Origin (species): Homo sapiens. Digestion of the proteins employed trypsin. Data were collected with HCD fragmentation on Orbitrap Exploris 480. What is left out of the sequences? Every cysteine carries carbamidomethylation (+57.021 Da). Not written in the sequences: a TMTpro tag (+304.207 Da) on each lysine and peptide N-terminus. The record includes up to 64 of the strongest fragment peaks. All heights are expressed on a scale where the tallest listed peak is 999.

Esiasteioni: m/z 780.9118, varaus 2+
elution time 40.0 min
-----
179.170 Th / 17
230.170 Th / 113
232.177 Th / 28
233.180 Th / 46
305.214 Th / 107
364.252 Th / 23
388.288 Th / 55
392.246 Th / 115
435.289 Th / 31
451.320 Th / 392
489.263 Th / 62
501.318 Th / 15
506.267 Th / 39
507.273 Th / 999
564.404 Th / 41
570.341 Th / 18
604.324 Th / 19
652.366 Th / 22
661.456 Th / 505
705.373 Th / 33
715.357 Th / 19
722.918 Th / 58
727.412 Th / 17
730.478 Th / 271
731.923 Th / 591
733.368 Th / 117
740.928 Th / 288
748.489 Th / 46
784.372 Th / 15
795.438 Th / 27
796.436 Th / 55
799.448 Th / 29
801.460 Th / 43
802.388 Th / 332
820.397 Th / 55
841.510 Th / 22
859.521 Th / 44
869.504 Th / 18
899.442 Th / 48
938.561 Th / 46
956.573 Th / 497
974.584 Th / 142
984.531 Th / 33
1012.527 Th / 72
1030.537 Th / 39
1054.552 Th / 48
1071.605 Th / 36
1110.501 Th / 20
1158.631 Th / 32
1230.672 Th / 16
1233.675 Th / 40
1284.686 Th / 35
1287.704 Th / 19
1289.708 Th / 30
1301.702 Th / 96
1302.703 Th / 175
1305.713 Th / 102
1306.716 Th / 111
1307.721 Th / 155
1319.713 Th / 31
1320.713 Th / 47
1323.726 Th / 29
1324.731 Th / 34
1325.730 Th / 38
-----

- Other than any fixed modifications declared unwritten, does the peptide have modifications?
  Yes (phosphorylation on S5).

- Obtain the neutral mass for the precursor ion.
  1559.809 Da, which is the difference m/z − 1.00728 multiplied by 2.

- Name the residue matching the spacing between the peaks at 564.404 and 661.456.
  A gap of 97.052 fits proline (P), residue mass 97.053.

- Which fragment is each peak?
  y1 +K: 451.32
y2 +I: 564.40
y3 +P: 661.46
y6 +PES[Phospho]: 1054.55
b1 +S: 392.25
b2 +D: 507.27
b3 +P: 604.32
b4 +E: 733.37
b7 +S[Phospho]PI: 1110.50
y4-H3PO4: 730.48
y5-H3PO4: 859.52
y6-H3PO4: 956.57
y7-H3PO4: 1071.61
b2-H2O: 489.26
b4-H2O: 715.36
b5-H3PO4: 802.39
b6-H3PO4: 899.44
b7-H3PO4: 1012.53
a1: 364.25
a4: 705.37
precursor-H3PO4²⁺: 731.92
intact tag: 305.21

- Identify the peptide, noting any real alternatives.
  SDPES[Phospho]PIK, 99%

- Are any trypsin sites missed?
  No missed sites.

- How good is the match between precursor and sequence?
  The error is -0.2 ppm, given a calculated m/z of 780.9119.

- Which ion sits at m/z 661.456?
  The peak at m/z 661.456 comes from y3, that is, the last 3 residues (PIK), charge 1+.